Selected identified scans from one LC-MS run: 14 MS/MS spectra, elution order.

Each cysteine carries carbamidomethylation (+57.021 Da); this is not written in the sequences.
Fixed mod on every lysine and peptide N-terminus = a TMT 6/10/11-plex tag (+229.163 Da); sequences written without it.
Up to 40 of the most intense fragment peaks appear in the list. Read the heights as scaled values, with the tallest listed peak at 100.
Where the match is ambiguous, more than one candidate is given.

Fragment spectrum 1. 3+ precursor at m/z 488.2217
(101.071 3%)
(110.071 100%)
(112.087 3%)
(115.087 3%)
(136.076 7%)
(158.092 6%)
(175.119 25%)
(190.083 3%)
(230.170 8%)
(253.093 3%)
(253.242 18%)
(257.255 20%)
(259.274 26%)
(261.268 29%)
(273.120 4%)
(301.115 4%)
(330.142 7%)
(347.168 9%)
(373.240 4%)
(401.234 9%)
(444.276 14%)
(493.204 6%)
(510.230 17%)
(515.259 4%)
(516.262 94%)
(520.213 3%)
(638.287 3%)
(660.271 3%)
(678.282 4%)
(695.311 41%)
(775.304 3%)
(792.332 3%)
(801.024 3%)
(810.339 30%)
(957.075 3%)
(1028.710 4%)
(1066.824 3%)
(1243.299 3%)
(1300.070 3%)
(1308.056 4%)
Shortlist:
#1 GNDHDGQYGDR, 99%
Matched intensity: 73% | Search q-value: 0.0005 | Precursor neutral mass: 1461.643 Da
Ions assigned: 101.071 Imm-Q, 110.071 Imm-H, 112.087 Imm-R-NH3, 136.076 Imm-Y, 158.092 y1-NH3, 175.119 y1, 230.170 intact tag, 253.093 DH internal, 273.120 y2-NH3, 301.115 DGQ internal, 330.142 y3-NH3, 347.168 y3, 373.240 a2, 401.234 b2, 493.204 y4-NH3, 510.230 y4, 516.262 b3, 638.287 y5, 678.282 y6-NH3, 695.311 y6, 792.332 y7-H2O, 810.339 y7

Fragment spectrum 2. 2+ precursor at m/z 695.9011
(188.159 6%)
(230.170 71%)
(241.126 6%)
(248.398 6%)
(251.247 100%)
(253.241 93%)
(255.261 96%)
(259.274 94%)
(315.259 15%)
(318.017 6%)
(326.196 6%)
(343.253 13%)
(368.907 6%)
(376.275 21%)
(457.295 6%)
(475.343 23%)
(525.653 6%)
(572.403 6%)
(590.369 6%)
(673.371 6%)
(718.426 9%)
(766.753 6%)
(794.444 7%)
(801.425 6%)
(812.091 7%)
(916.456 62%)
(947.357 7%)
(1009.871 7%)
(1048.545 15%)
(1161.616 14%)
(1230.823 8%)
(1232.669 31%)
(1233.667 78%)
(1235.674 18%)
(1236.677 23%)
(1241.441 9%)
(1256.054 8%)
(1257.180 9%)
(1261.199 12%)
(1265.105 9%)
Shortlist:
#1 LGGSEQDVK, 99%
Matched intensity: 27% | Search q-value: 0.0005 | Precursor neutral mass: 1389.788 Da
Ions assigned: 230.170 intact tag, 315.259 a1, 343.253 b1, 376.275 y1, 457.295 b3, 475.343 y2, 590.369 y3, 673.371 b5, 718.426 y4, 801.425 b6, 916.456 b7, 1048.545 y8

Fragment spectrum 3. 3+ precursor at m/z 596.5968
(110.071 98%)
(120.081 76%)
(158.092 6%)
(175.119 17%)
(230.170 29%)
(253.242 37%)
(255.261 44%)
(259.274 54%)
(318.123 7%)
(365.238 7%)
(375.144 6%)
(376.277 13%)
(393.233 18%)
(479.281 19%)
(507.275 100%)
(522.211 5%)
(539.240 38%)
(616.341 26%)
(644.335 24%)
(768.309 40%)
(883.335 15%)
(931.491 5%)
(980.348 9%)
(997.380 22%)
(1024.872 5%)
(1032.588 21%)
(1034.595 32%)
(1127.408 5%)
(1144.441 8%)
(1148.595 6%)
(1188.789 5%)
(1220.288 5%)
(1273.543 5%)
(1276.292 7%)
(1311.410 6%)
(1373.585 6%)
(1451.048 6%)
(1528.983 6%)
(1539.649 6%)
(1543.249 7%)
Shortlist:
#1 YNHFNDGGDFGCR, 99%
Matched intensity: 67% | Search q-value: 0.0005 | Precursor neutral mass: 1786.769 Da
Ions assigned: 110.071 Imm-H, 120.081 Imm-F, 158.092 y1-NH3, 175.119 y1, 230.170 intact tag, 318.123 y2-NH3, 365.238 a1, 375.144 y3-NH3, 393.233 b1, 479.281 a2, 507.275 b2, 522.211 y4-NH3, 539.240 y4, 616.341 a3, 644.335 b3, 768.309 y7, 883.335 y8, 980.348 y9-NH3, 997.380 y9, 1144.441 y10

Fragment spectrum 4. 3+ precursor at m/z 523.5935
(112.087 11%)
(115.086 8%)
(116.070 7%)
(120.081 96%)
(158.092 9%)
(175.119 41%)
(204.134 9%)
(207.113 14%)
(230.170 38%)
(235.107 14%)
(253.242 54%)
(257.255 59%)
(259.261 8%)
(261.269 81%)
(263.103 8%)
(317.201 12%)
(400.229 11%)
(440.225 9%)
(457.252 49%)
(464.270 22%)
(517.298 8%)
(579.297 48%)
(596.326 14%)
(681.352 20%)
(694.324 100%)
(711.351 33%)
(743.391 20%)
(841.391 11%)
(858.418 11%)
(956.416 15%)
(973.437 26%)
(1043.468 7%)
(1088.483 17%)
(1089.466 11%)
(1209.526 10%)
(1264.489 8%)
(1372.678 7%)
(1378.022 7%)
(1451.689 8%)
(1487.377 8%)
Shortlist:
#1 SFDDFDRGPQR, 99%
Matched intensity: 60% | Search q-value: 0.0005 | Precursor neutral mass: 1567.759 Da
Ions assigned: 112.087 Imm-R-NH3, 120.081 Imm-F, 158.092 y1-NH3, 175.119 y1, 230.170 intact tag, 235.107 FD-CO internal, 263.103 FD internal, 317.201 b1, 400.229 y3, 440.225 y4-NH3, 457.252 y4, 464.270 b2, 579.297 b3, 596.326 y5-NH3, 694.324 b4, 711.351 y6-NH3, 841.391 b5, 858.418 y7-NH3, 956.416 b6, 1088.483 y9-NH3

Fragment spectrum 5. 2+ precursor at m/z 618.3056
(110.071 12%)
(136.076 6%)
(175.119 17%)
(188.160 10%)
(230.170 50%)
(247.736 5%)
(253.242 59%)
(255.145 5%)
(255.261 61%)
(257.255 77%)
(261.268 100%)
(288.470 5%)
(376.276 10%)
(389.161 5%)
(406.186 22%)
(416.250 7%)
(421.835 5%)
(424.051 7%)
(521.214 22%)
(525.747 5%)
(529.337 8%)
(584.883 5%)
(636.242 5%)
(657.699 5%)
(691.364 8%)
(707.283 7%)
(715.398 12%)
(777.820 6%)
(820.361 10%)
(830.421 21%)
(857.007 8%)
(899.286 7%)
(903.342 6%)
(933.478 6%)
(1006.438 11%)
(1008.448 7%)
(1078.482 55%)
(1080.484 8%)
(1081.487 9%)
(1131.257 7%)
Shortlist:
#1 WIADDCAR, 99%
Matched intensity: 27% | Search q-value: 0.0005 | Precursor neutral mass: 1234.597 Da
Ions assigned: 175.119 y1, 230.170 intact tag, 389.161 y3-NH3, 406.186 y3, 416.250 b1, 521.214 y4, 529.337 b2, 636.242 y5, 707.283 y6, 715.398 b4, 820.361 y7, 830.421 b5

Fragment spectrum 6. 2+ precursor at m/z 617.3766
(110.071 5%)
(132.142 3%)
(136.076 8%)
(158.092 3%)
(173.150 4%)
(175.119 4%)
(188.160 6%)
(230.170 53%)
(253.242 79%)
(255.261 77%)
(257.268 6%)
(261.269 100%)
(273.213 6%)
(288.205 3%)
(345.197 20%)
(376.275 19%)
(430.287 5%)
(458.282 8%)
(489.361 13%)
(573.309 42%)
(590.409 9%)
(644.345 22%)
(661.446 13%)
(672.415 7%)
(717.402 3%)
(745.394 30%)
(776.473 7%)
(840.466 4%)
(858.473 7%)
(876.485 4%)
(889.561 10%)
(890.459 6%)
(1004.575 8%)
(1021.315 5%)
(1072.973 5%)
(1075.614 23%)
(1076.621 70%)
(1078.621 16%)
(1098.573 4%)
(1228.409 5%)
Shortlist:
#1 DLDATIK, 98%
Matched intensity: 37% | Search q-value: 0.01 | Precursor neutral mass: 1232.739 Da
Ions assigned: 230.170 intact tag, 345.197 b1, 376.275 y1, 430.287 a2, 458.282 b2, 489.361 y2, 573.309 b3, 590.409 y3, 644.345 b4, 661.446 y4, 717.402 a5, 745.394 b5, 776.473 y5, 840.466 b6-H2O, 858.473 b6, 889.561 y6

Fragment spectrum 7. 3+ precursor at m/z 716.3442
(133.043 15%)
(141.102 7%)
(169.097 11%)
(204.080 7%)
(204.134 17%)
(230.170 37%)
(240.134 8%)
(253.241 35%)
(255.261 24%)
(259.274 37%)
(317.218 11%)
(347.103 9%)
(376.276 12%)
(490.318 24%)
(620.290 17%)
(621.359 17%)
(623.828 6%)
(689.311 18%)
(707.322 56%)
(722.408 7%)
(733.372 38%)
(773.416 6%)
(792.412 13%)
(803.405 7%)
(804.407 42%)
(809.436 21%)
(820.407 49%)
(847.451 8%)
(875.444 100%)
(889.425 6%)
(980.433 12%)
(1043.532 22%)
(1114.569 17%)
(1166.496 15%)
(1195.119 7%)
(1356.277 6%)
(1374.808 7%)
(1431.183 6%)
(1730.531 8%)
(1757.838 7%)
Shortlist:
#1 TCESICADATSTMNK, 99%
Matched intensity: 42% | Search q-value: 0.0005 | Precursor neutral mass: 2146.011 Da
Ions assigned: 133.043 Imm-C(cam), 230.170 intact tag, 347.103 CAD internal, 376.276 y1, 490.318 y2, 620.290 b3, 621.359 y3, 689.311 b4-H2O, 707.322 b4, 722.408 y4, 792.412 y5-NH3, 809.436 y5, 820.407 b5, 980.433 b6, 1166.496 b8

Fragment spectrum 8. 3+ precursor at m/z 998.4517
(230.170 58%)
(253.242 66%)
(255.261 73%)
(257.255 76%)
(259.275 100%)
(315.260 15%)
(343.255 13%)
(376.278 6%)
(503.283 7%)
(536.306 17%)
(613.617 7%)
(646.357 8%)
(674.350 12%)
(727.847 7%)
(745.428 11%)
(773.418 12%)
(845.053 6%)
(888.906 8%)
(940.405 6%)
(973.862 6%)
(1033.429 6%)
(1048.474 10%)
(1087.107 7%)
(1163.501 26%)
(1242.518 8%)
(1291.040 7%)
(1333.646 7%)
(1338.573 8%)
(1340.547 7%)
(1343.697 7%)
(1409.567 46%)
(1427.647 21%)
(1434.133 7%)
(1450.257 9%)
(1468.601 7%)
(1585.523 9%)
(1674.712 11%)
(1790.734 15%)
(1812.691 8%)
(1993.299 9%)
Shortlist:
#1 ICGNVCDDMDGTEKECDCK, 99%
Matched intensity: 33% | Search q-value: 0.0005 | Precursor neutral mass: 2992.333 Da
Ions assigned: 230.170 intact tag, 315.260 a1, 343.255 b1, 376.278 y1, 503.283 b2, 536.306 y2, 646.357 a4, 674.350 b4, 745.428 a5, 773.418 b5, 940.405 y5, 1048.474 b7, 1163.501 b8, 1409.567 b10

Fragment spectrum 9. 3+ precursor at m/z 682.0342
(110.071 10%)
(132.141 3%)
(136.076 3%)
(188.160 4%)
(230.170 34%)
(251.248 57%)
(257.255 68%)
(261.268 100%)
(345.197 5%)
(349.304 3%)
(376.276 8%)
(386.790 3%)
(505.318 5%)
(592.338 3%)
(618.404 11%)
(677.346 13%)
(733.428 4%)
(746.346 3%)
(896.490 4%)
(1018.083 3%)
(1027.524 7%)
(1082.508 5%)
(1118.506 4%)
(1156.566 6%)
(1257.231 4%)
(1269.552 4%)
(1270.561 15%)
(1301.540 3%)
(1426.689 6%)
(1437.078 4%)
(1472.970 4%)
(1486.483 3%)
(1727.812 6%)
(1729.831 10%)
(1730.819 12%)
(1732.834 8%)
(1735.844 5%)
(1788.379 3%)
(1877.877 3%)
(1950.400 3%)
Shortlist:
#1 DGKEEMYDLEK, 90%
Matched intensity: 20% | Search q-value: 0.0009 | Precursor neutral mass: 2043.081 Da
Ions assigned: 136.076 Imm-Y, 230.170 intact tag, 345.197 b1, 376.276 y1, 505.318 y2, 618.404 y3, 733.428 y4, 896.490 y5, 1027.524 y6, 1156.566 y7, 1426.689 b8

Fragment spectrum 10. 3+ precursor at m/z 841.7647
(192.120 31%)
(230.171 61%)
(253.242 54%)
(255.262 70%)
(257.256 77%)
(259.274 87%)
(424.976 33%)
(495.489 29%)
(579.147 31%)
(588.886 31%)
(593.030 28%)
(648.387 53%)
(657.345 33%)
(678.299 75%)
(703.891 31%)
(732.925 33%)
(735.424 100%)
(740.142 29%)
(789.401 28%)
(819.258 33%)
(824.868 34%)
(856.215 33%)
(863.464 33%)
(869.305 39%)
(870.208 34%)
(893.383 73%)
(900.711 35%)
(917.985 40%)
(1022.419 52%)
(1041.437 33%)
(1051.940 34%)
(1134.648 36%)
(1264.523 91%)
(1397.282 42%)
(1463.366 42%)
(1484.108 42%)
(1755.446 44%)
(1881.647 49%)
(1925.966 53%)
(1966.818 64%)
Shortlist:
#1 SDDMSQEGQGIIGLQSGTNK, 90%
Matched intensity: 29% | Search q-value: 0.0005 | Precursor neutral mass: 2522.272 Da
Ions assigned: 230.171 intact tag, 648.387 y4, 678.299 b4, 735.424 y5, 863.464 y6, 893.383 b6, 1022.419 b7, 1264.523 b10

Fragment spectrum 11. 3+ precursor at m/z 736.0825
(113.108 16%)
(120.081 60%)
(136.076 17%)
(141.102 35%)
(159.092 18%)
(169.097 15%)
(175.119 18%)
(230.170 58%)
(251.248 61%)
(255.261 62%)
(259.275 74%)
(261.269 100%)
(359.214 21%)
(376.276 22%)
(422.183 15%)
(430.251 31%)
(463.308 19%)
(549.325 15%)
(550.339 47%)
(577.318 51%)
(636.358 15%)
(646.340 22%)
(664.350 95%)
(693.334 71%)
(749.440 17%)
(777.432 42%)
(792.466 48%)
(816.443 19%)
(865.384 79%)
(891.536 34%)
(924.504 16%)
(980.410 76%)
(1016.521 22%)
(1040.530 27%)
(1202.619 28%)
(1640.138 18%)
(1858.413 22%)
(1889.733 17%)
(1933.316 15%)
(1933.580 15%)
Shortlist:
#1 SRVEDAEVSIVEISSK, 99%
Matched intensity: 21% | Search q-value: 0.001 | Precursor neutral mass: 2205.226 Da
Ions assigned: 230.170 intact tag, 376.276 y1, 463.308 y2, 550.339 y3, 792.466 y5, 816.443 b5, 891.536 y6, 1016.521 b7, 1202.619 b9

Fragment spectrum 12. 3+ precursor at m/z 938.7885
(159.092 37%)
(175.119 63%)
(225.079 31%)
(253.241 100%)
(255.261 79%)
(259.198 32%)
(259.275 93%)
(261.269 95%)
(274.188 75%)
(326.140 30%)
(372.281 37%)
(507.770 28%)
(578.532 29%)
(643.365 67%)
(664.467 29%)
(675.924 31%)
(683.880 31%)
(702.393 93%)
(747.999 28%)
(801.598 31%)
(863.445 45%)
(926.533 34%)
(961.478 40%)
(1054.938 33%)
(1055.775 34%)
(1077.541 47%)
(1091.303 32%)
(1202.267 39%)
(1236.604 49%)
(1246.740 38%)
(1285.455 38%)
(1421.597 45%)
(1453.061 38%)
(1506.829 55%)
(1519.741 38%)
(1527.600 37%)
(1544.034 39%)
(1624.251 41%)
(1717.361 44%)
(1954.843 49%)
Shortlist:
#1 GIQDYGVDRESEFQSGDLWEVR, 90%
Matched intensity: 32% | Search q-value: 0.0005 | Precursor neutral mass: 2813.344 Da
Ions assigned: 159.092 Imm-W, 175.119 y1, 259.198 a1, 274.188 y2, 372.281 a2, 643.365 b4, 702.393 y5, 863.445 b6, 961.478 y8, 1077.541 b8, 1236.604 y10

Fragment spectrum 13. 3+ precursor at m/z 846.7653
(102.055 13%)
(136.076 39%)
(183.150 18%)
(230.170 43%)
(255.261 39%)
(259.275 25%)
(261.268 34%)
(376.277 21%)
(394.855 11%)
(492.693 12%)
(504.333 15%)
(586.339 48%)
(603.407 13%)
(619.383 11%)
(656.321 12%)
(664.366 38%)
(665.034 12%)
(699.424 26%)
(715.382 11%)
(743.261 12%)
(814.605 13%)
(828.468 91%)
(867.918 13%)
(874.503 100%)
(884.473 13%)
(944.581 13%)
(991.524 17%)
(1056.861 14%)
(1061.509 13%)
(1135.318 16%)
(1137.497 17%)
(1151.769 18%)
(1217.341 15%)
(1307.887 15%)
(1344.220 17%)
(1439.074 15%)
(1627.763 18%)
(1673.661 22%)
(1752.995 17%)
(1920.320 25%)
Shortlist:
#1 IQDLEYGSDGELDPLCQK, 90%
Matched intensity: 48% | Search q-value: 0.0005 | Precursor neutral mass: 2537.274 Da
Ions assigned: 102.055 Imm-E, 136.076 Imm-Y, 230.170 intact tag, 376.277 y1, 504.333 y2, 586.339 b3, 664.366 y3, 699.424 b4, 828.468 b5, 874.503 y5, 991.524 b6

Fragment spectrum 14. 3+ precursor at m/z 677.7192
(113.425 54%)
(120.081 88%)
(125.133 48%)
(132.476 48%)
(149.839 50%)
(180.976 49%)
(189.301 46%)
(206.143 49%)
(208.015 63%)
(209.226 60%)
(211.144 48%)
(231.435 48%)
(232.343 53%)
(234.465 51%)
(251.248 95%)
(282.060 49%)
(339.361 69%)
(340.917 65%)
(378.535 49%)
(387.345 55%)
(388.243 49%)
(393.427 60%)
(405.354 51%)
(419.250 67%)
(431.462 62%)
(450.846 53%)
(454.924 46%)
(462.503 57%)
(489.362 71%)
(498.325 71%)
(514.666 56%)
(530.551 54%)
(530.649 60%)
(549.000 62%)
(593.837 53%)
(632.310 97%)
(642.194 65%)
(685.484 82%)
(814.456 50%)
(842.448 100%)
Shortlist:
#1 SADEPIIFDEPVLK, 90%
Matched intensity: 22% | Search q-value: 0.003 | Precursor neutral mass: 2030.136 Da
Ions assigned: 120.081 Imm-F, 388.243 b2, 489.362 y2, 632.310 b4, 685.484 y4, 814.456 a6, 842.448 b6

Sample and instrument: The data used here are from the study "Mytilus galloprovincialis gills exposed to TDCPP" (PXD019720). This one is from Mytilus galloprovincialis. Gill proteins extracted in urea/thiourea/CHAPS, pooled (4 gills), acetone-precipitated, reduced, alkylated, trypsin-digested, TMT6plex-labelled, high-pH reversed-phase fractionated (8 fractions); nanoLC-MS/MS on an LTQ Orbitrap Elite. Sample details: run type: fraction series; material: gills; mixed conditions: control, solvent control (acetone) and TDCPP 10 µg/L at 7 and 28 days; extract: high pH reversed-phase peptide fraction; fraction: fraction 3. Cleavage enzyme: trypsin. The instrument used was LTQ Orbitrap Elite.